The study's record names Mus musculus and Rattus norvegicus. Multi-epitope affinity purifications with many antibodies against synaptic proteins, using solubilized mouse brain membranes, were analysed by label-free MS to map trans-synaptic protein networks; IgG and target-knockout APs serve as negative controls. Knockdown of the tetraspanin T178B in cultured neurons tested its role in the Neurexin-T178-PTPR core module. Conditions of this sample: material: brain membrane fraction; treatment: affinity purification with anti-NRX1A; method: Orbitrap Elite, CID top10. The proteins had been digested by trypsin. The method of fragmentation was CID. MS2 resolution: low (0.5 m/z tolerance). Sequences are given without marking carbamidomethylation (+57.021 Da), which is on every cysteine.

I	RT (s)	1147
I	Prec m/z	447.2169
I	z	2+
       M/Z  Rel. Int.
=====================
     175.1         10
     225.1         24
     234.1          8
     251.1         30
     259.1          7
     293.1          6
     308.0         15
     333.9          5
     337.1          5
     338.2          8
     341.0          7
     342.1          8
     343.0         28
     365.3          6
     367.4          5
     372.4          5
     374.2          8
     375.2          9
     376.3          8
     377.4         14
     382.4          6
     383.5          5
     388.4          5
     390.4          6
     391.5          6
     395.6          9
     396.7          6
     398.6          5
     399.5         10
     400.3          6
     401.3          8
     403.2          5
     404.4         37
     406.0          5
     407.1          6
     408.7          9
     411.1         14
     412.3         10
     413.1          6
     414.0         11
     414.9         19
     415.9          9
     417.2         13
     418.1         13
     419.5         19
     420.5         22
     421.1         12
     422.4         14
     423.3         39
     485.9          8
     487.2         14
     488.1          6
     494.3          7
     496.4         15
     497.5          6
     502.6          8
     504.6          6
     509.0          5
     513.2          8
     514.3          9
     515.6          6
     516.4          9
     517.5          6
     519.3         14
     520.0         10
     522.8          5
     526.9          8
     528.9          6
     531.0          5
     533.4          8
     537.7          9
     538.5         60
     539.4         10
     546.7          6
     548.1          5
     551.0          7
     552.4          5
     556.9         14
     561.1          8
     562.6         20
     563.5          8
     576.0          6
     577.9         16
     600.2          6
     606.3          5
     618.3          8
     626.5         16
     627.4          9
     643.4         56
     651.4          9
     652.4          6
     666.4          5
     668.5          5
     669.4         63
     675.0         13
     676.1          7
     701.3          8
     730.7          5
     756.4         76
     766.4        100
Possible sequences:
  HSMYVTR (99%)
Modified residues: none; Intensity explained: 24%; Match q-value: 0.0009; Measured neutral mass: 892.419 Da
Annotation:
175.1: y(1)
375.2: y(3)
538.5: y(4)
669.4: y(5)
756.4: y(6)
225.1: b(2)
519.3: b(4)
618.3: b(5)
259.1: y(2)-NH3
651.4: y(5)-H2O
338.2: b(3)-H2O
600.2: b(5)-H2O
701.3: b(6)-H2O
539.4: y(4) isotope